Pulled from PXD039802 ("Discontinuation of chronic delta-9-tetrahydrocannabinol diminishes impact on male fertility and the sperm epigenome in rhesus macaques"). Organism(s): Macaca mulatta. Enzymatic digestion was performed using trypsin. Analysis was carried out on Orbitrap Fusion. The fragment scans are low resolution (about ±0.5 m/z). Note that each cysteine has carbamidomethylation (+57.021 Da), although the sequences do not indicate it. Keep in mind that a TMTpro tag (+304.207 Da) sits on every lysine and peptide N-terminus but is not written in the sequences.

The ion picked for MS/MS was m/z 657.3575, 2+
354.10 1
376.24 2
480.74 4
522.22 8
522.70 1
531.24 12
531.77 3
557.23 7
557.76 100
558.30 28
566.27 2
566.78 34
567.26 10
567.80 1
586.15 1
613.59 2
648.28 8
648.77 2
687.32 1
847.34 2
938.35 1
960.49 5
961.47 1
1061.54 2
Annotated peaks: y3 = 354.10 | b1 = 376.24 | p-H2O^2 = 648.28 | b6 = 960.49 | b6 iso1 = 961.47 | b7 = 1061.54
First choice: APSTWLTAY (fairly high)
Mods: only the fixed ones; Precursor error: +1.3 ppm; Bonds covered: 3 of 8